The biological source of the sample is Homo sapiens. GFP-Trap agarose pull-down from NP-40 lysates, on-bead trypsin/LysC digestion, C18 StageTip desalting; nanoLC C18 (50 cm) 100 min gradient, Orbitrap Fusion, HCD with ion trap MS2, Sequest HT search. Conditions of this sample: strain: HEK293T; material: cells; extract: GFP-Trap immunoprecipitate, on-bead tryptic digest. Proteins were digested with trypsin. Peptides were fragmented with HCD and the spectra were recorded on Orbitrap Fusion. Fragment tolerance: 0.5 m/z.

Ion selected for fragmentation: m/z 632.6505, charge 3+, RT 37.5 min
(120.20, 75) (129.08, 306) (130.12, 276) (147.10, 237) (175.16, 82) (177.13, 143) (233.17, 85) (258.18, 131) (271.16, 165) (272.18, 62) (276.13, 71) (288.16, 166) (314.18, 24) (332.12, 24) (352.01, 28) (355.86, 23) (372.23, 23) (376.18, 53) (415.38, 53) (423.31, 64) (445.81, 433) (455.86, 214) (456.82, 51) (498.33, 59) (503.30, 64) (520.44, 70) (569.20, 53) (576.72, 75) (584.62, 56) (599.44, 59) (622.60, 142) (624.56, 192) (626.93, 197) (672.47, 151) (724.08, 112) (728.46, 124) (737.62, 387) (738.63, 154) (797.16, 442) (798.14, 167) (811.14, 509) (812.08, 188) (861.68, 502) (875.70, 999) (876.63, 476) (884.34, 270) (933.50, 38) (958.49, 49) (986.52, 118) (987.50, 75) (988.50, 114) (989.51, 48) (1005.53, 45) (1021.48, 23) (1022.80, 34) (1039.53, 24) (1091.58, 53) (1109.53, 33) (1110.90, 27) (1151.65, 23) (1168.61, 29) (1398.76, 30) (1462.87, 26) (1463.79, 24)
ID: MRPLTEEETRVMFEK (confidence 99%)
Modifications: none; Monoisotopic mass: 1894.9281 Da; Precursor error: +0.8 ppm; Cleavages seen: 10 of 14; Stretches of unproven order: M1-R2, P3-L4, T9-R10, V11-M12
Peak annotations: [(147.10, "y1"), (276.13, "y2"), (423.31, "y3"), (455.86, "y7^2+"), (1039.53, "y8"), (520.44, "y8^2+"), (1168.61, "y9"), (1398.76, "y11"), (288.16, "b2"), (498.33, "b4"), (599.44, "b5"), (728.46, "b6"), (986.52, "b8"), (622.60, "b10^2+"), (737.62, "b12^2+"), (811.14, "b13^2+"), (875.70, "b14^2+"), (129.08, "y1-H2O"), (258.18, "y2-H2O"), (1021.48, "y8-H2O"), (1151.65, "y9-NH3"), (271.16, "b2-NH3"), (626.93, "prec-H2O^3+"), (120.20, "immonium F"), (987.50, "b8 13C")]